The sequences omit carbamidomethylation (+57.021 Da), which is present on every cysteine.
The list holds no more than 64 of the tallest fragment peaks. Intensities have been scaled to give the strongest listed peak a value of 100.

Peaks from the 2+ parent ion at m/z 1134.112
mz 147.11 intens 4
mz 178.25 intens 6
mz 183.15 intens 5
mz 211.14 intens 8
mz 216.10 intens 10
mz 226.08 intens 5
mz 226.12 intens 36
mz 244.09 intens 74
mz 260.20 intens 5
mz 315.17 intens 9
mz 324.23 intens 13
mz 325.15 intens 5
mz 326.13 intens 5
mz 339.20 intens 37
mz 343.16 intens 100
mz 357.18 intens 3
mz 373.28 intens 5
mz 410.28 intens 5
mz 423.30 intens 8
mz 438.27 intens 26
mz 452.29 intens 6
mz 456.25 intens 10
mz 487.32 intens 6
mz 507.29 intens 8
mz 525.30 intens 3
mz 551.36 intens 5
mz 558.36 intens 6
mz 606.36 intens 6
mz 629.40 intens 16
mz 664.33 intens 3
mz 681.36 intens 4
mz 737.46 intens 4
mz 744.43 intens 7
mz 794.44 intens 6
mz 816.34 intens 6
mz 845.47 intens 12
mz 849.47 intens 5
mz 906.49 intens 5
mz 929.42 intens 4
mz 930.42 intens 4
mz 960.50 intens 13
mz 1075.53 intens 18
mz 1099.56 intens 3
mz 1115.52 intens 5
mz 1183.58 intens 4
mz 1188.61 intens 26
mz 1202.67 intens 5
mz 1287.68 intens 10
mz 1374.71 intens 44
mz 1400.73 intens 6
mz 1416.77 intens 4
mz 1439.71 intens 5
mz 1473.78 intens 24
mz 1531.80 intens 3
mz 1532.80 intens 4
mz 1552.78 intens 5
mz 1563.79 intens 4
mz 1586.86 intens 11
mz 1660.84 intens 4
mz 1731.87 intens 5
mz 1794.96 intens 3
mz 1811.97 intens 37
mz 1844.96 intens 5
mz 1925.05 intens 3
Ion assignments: 147.11 -> y1; 260.20 -> y2; 373.28 -> y3; 487.32 -> y4; 558.36 -> y5; 629.40 -> y6; 744.43 -> y7; 845.47 -> y8; 960.50 -> y9; 1075.53 -> y10; 1188.61 -> y11; 1287.68 -> y12; 1374.71 -> y13; 1473.78 -> y14; 1586.86 -> y15; 1811.97 -> y17; 906.49 -> y17++; 1925.05 -> y18; 244.09 -> b2; 343.16 -> b3; 456.25 -> b4; 681.36 -> b6; 794.44 -> b7; 1794.96 -> y17-NH3; 226.08 -> b2-H2O; 325.15 -> b3-H2O; 326.13 -> b3-NH3; 664.33 -> b6-NH3; 216.10 -> a2; 315.17 -> a3; 183.15 -> internal-LP-CO; 211.14 -> internal-LP; 226.12 -> internal-PQ; 339.20 -> internal-LPQ; 438.27 -> internal-VLPQ; 452.29 -> internal-LPQL; 525.30 -> internal-PQLVS
Top hit: NEVLPQLVSVLDDTDAANLIK (confidence 0.99)
Modifications: none; Chemical formula: C99H167N25O35; Calculated mass: 2266.2056 Da; Cleavages seen: 18 of 20; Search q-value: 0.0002; Measured neutral mass: 2266.209 Da

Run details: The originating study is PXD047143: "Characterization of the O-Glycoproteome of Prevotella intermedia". The sample was taken from Prevotella intermedia ATCC 25611 = DSM 20706. The sample: strain: ATCC 25611. Digestion of the proteins employed trypsin. Spectra were recorded on Orbitrap Fusion Lumos using HCD fragmentation.